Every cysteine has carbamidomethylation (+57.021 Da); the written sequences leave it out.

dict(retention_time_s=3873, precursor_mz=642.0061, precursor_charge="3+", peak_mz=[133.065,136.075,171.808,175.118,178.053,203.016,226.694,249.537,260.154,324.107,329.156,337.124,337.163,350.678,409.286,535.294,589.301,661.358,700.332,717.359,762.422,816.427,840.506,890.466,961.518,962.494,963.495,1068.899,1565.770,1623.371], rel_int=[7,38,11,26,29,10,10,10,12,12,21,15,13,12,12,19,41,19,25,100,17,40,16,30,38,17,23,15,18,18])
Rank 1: KAANLYTQAFVQNTQAR
Assignment confidence: secure
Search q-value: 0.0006
Neutral mass: 1922.996 Da
Interpreted peaks: y1 at 175.118, y5 at 589.301, y6 at 717.359, y7 at 816.427, y8 at 963.495, b6 at 661.358, b8 at 890.466, y6-NH3 at 700.332, precursor++ at 962.494, imm Y at 136.075

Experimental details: Sample conditions: organism: bacterioplankton community (unclassified bacteria); material: seawater, 0.2-3 µm filter fraction (free-living bacteria); setting: coastal North Sea, 1 m depth, spring phytoplankton bloom; time: sampling day 7; time of day: 9 pm (late); fraction: gel slice 20. Proteolysis was carried out with trypsin. The instrument in this experiment was Q Exactive; ions were fragmented by HCD.